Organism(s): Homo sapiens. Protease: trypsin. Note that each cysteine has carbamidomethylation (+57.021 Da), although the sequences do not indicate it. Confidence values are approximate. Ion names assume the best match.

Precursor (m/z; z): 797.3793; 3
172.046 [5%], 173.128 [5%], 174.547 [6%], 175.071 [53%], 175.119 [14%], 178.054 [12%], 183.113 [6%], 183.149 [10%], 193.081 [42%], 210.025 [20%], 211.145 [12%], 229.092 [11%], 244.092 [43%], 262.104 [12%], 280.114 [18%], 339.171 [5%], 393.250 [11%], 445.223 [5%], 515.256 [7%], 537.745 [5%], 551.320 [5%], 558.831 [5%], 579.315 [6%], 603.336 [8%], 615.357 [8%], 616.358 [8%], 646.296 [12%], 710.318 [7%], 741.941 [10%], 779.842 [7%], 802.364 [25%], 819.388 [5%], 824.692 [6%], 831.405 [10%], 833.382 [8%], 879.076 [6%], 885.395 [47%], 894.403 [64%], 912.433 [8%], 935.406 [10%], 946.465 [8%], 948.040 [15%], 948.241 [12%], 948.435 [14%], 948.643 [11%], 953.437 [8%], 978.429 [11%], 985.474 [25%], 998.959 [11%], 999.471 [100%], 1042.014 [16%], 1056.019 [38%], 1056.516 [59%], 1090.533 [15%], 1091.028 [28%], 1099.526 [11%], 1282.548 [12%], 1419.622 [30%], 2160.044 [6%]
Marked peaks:
* 193.081 = y2
* 280.114 = y3
* 603.336 = y6
* 515.256 = b5
* 646.296 = b6
* 1419.622 = b13
* 710.318 = b13++
* 802.364 = b15++
* 894.403 = b17++
* 999.471 = b19++
* 1056.019 = b20++
* 1099.526 = b21++
* 175.071 = y2-H2O
* 262.104 = y3-H2O
* 935.406 = b9-H2O
* 885.395 = b17-H2O++
* 1091.028 = b21-NH3++
* 183.149 = int(PL-CO)
* 211.145 = int(PL)
* 579.315 = int(PSPSPL)
* 1056.516 = b20++ isotope
Assignment: RSAAEMYGSVTEHPSPSPLLSSS
Conf.: probable
Calculated monoisotopic mass: 2389.1220 Da | Mass error: -2.5 ppm | Backbone bonds with an ion: 8 of 22 | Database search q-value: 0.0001 | Protein match: Heterogeneous nuclear ribonucleoproteins C1/C2 (HNRNPC, P07910) | Position in protein: 99-121 | Taxon: Homo sapiens | Termini: one end was not made by the enzyme | Order not shown by the fragments: R1-E5, Y7-H13, P14-S15, P16-S17, P18-L19